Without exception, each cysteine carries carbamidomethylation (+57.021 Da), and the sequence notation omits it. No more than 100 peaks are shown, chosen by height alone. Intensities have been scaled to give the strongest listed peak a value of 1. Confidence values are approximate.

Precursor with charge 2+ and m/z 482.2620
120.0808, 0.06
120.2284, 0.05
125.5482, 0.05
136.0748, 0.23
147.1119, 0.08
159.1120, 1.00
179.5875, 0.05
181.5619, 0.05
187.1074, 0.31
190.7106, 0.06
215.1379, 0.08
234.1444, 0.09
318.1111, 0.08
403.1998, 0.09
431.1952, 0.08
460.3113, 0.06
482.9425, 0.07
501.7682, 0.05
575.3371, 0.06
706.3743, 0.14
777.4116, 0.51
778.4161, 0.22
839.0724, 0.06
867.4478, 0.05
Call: SVAMDILSK, 0.99
Elemental formula: C41H74N10O14S
Matched intensity: 73%
Bonds covered: 6 of 8
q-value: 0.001
Neutral mass: 962.509 Da
Order taken from the database: S1-V2
Fragment ions:
147.1119 → y1
159.1120 → a2
187.1074 → b2
234.1444 → y2
318.1111 → internal-AMD
431.1952 → internal-AMDI
460.3113 → y4
575.3371 → y5
706.3743 → y6
777.4116 → y7
778.4161 → y7 isotope

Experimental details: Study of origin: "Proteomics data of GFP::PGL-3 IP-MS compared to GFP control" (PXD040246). Sample species: Caenorhabditis elegans. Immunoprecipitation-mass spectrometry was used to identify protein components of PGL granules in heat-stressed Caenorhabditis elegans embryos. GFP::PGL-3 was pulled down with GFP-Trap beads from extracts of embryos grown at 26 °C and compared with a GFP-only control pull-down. Sample conditions: material: embryos; treatment: heat stress (26 °C); extract: GFP-Trap immunoprecipitation. Protease: trypsin. Setup: Orbitrap Exploris 480, HCD.